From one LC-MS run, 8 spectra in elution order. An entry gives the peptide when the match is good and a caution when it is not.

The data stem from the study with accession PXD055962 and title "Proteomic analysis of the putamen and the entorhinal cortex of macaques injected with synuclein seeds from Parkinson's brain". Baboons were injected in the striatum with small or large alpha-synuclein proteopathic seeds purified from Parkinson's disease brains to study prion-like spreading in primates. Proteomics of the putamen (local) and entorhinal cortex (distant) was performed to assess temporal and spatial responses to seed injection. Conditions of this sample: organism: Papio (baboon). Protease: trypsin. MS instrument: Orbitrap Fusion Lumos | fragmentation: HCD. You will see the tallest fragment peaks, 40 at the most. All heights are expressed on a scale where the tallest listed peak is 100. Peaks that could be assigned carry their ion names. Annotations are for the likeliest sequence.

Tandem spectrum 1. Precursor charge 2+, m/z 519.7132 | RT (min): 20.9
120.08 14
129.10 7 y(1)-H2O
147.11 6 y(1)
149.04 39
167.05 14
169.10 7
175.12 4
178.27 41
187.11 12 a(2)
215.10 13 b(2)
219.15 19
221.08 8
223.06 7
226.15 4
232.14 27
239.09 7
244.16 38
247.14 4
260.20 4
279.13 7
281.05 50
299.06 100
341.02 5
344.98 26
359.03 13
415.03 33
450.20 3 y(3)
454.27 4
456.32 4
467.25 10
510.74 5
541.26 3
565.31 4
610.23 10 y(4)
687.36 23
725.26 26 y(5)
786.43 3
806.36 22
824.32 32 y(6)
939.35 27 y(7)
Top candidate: VDVDC[Carbamidomethyl]C[Propionamide]EK 75%

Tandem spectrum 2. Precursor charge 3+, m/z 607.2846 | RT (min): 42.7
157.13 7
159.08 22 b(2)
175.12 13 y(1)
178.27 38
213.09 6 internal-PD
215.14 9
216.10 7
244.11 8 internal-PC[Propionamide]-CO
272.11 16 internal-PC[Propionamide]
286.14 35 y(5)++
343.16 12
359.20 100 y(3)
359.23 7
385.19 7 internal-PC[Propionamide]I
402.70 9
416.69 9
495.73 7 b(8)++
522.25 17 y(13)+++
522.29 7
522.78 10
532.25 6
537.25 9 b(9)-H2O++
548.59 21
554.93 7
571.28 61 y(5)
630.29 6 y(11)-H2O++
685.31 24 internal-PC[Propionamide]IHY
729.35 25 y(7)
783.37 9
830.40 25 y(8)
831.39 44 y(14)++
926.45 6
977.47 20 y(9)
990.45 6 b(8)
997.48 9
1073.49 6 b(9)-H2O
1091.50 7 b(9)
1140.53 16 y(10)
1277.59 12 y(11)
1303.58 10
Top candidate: SAPC[Propionamide]IHYFTGTPDPSR 70%

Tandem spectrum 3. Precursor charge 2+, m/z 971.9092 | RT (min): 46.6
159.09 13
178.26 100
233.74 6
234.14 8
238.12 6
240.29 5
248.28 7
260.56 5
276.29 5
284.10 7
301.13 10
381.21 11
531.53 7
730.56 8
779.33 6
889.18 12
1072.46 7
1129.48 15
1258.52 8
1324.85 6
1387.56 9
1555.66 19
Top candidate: unidentified

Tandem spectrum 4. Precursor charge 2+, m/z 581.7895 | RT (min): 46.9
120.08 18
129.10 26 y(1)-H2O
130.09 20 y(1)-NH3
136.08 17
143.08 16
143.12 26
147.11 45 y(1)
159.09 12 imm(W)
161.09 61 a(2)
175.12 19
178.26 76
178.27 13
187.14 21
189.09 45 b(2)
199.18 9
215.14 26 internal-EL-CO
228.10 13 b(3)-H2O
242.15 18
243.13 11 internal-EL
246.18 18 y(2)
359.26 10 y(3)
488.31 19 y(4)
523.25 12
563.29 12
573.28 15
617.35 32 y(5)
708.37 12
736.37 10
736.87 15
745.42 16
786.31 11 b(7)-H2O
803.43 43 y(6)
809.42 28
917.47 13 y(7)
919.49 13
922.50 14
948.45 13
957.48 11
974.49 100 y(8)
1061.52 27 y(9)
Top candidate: TSGNWEELVK 99%

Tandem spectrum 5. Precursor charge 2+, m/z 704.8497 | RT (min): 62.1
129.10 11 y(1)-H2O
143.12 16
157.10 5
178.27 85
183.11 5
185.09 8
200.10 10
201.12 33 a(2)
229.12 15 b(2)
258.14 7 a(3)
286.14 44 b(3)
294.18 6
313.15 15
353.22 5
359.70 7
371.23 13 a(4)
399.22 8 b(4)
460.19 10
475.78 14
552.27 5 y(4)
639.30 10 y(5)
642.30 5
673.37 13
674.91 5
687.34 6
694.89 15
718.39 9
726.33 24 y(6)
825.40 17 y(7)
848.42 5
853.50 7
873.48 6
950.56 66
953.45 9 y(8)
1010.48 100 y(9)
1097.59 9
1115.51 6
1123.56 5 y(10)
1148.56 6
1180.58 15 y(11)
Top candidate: N[Deamidated]LGIGQVSSFEEK 98%

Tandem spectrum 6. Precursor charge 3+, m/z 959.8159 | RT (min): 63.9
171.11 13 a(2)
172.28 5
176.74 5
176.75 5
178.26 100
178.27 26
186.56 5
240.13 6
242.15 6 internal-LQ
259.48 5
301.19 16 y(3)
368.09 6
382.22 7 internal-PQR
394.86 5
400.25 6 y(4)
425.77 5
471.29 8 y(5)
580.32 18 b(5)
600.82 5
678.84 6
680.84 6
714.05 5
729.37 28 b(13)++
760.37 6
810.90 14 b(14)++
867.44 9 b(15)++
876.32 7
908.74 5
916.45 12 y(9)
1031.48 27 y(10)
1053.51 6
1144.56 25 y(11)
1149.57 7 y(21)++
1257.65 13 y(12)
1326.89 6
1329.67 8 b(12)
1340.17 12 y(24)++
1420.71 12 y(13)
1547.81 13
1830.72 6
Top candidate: TPPQRPPPQGC[Carbamidomethyl]LQYILDC[Carbamidomethyl]N[Deamidated]GIAVGPK 85%

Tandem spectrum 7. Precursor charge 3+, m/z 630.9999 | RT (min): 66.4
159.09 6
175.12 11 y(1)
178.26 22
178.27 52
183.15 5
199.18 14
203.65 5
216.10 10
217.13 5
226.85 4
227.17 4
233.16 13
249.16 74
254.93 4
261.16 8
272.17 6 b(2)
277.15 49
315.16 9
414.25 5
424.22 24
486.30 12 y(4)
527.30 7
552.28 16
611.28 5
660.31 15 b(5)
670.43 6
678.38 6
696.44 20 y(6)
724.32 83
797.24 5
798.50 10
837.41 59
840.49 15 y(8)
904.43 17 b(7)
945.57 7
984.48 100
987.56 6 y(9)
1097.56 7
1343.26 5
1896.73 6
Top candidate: TR[Methyl]LDC[Carbamidomethyl]PFFGSPIPTLR 35%

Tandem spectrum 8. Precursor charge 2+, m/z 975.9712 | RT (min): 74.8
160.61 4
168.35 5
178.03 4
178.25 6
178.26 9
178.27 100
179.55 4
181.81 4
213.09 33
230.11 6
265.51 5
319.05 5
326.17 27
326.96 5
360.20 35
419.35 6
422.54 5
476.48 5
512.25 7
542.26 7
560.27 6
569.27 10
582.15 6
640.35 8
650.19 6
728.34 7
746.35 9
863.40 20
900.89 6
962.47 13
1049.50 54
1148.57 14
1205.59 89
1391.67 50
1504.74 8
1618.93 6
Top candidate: no reliable match